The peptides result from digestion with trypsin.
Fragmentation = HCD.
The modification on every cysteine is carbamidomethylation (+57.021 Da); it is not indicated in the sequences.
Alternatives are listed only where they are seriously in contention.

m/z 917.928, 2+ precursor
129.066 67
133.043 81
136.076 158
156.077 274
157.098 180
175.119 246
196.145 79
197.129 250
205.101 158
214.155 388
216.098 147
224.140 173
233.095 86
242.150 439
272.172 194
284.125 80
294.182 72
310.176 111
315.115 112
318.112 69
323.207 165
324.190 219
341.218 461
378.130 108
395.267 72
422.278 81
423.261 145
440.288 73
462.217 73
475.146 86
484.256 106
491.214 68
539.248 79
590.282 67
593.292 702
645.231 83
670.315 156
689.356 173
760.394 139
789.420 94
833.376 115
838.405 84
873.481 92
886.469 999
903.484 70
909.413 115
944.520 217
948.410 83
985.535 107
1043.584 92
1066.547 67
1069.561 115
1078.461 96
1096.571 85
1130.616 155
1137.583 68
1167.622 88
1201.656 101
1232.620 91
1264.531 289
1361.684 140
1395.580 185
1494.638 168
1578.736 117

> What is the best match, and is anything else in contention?
QLVVMGEMNYGENTIH [99%]

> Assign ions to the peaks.
y(1)+ 156.077; y(4)+ 484.256; y(6)+ 670.315; y(7)+ 833.376; y(9)+ 1078.461; y(11)+ 1264.531; y(12)+ 1395.580; y(13)+ 1494.638; b(2)+ 242.150; b(3)+ 341.218; b(4)+ 440.288; b(2)-H2O+ 224.140; b(3)-H2O+ 323.207; b(3)-NH3+ 324.190; b(4)-H2O+ 422.278; b(4)-NH3+ 423.261; a(2)+ 214.155; precursor-NH3++ 909.413; internal-MGE 318.112; immonium Y 136.076